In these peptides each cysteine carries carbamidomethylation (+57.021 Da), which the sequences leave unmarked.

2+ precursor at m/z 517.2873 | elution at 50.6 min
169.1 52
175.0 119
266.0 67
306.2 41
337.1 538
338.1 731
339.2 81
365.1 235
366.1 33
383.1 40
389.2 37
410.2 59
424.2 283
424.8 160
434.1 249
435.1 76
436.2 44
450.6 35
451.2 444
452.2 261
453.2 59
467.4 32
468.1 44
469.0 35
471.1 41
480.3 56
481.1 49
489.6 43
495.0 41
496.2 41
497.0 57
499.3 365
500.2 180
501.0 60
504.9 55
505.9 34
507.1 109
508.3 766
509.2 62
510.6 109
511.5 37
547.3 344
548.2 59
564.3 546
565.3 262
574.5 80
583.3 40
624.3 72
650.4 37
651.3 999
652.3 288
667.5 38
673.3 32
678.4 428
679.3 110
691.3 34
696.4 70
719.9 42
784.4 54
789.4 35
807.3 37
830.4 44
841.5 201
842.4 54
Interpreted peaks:
m/z 175.0: y1+ +R
m/z 338.1: y2+ +Y
m/z 451.2: y3+ +L
m/z 564.3: y4+ +L
m/z 651.3: y5+ +S
m/z 424.2: y7++ +PV
m/z 383.1: b4+
m/z 583.3: b6+ +SL
m/z 696.4: b7+ +L
m/z 434.1: y3-NH3+
m/z 547.3: y4-NH3+
m/z 169.1: b2-H2O+
m/z 266.0: b3-H2O+
m/z 365.1: b4-H2O+
m/z 678.4: b7-H2O+
m/z 841.5: b8-H2O+
m/z 508.3: precursor-H2O++
m/z 366.1: b4-H2O+ iso1
m/z 435.1: y3-NH3+ iso1
m/z 548.2: y4-NH3+ iso1
m/z 652.3: y5+ iso1
m/z 679.3: b7-H2O+ iso1
m/z 842.4: b8-H2O+ iso1
Top candidate: EGPVSLLYR
Posterior probability: 0.99
Modifications: none
Share of listed intensity explained: 64%

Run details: Peptides were produced with trypsin as the protease. Fragmentation was carried out by CID. The fragment scans are low resolution (about ±0.5 m/z).